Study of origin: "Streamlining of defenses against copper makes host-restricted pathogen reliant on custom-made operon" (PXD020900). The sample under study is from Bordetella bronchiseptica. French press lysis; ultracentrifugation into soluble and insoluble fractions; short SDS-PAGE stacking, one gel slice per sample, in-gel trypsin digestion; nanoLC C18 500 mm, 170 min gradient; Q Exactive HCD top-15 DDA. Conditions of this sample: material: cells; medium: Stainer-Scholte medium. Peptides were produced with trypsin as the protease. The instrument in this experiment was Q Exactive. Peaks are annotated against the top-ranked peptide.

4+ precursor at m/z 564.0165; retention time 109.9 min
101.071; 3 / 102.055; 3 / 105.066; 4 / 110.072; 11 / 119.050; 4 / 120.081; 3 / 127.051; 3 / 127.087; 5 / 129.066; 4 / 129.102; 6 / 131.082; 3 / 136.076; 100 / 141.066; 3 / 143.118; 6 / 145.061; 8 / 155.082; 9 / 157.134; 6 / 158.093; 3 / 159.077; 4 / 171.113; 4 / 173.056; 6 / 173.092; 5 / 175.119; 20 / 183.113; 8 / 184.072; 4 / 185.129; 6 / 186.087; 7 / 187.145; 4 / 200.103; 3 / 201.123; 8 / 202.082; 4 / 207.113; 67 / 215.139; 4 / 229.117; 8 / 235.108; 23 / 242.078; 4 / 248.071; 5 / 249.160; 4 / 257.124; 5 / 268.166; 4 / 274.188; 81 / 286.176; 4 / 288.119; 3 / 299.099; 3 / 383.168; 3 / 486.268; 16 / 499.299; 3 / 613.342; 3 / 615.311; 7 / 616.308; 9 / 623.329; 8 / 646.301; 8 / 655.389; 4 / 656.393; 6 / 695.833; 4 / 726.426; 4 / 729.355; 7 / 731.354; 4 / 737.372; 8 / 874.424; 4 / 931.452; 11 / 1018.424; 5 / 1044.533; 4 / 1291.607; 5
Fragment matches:
175.119 y1+
274.188 y2+
486.268 y4+
623.329 y5+
737.372 y6+
874.424 y7+
931.452 y8+
1044.533 y9+
1291.607 y11+
646.301 y11++
695.833 y12++
731.354 y13++
235.108 b2+
158.093 y1-NH3+
207.113 a2+
101.071 internal GA-CO
127.051 internal GS-H2O
129.066 internal GA
143.118 internal AV-CO
145.061 internal GS
171.113 internal AV
173.056 internal DG
184.072 internal GSG-H2O
186.087 internal GGA
200.103 internal GAA
201.123 internal LD-CO
202.082 internal GSG
229.117 internal LD
248.071 internal SC[Carbamidomethyl]
257.124 internal GGAA
110.072 imm(H)
136.076 imm(Y)
Top candidate: AYLDGSGGAAVSC[Carbamidomethyl]LGHNHPDVR
Assignment confidence: 99%
Molecular formula: C94H145N31O32S; Calculated monoisotopic mass: 2252.0393 Da; Error: -1.0 ppm; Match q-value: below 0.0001; Protein match: Aminotransferase, class III (L490_3054, A0ABR4RB71); Species: Bordetella bronchiseptica; Measured neutral mass: 2252.037 Da; Stretches of unproven order: A1-Y2, L3-A9, S12-C13, P19-D20